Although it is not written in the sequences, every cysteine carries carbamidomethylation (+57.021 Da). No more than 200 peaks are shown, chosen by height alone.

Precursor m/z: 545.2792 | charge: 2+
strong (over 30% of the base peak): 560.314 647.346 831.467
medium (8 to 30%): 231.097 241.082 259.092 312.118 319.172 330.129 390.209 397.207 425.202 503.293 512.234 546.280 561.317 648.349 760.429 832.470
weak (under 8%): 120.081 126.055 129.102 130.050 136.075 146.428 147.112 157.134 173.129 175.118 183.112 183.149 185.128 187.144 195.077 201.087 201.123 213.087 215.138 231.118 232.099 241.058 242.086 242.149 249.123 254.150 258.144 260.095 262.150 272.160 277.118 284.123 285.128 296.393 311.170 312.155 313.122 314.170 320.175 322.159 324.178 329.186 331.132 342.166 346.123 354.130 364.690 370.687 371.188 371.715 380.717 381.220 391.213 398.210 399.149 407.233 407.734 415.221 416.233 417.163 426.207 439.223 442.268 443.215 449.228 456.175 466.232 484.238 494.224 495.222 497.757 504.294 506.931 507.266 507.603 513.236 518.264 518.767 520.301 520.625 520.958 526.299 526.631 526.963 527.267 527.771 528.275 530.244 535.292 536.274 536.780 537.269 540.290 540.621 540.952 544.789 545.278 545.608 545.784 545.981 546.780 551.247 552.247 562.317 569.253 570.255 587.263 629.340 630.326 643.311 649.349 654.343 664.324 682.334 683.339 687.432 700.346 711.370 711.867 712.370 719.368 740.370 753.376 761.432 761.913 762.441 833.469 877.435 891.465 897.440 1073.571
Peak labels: 175.12 (y1); 262.15 (y2); 319.17 (y3); 390.21 (y4); 503.29 (y5); 560.31 (y6); 647.35 (y7); 324.18 (y7 2+); 760.43 (y8); 380.72 (y8 2+); 831.47 (y9); 416.23 (y9 2+); 259.09 (b2); 330.13 (b3); 443.22 (b4); 530.24 (b5); 587.26 (b6); 700.35 (b7); 629.34 (y7-H2O); 630.33 (y7-NH3); 371.72 (y8-H2O 2+); 407.23 (y9-H2O 2+); 241.08 (b2-H2O); 312.12 (b3-H2O); 425.20 (b4-H2O); 512.23 (b5-H2O); 569.25 (b6-H2O); 682.33 (b7-H2O); 753.38 (b8-H2O); 231.10 (a2); 415.22 (a4); 536.27 (precursor-H2O 2+); 545.28 (precursor 2+); 157.13 (int. AL-CO); 173.13 (int. LS-CO); 183.11 (int. LS-H2O); 185.13 (int. AL); 201.09 (int. EA); 201.12 (int. LS); 242.15 (int. GLA); 254.15 (int. ALS-H2O); 258.14 (int. LSG); 272.16 (int. ALS); 314.17 (int. EAL); 232.10 (a2 isotope); 242.09 (b2-H2O isotope); 260.10 (b2 isotope); 313.12 (b3-H2O isotope); 320.18 (y3 isotope); 331.13 (b3 isotope); 381.22 (y8 2+ isotope); 391.21 (y4 isotope); 407.73 (y9-H2O 2+ isotope); 426.21 (b4-H2O isotope); 504.29 (y5 isotope); 513.24 (b5-H2O isotope); 536.78 (precursor-H2O 2+ isotope); 545.78 (precursor 2+ isotope); 561.32 (y6 isotope); 562.32 (y6 2nd isotope); 570.26 (b6-H2O isotope); 648.35 (y7 isotope); 649.35 (y7 2nd isotope); 683.34 (b7-H2O isotope); 761.43 (y8 isotope); 762.44 (y8 2nd isotope); 832.47 (y9 isotope); 833.47 (y9 2nd isotope)
Top candidate: EEALSGLAGSR (confidence 99%)
Formula: C44H76N14O18 | Mass error: -2.2 ppm | Matched intensity: 78% | Source protein: E3 ubiquitin-protein ligase RNF10 (RNF10, Q8N5U6) | Species: Homo sapiens | Observed mass: 1088.544 Da | Order not fixed by the main ion series: none

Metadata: Source species: Homo sapiens. Cleavage enzyme: trypsin. Dissociation method: HCD.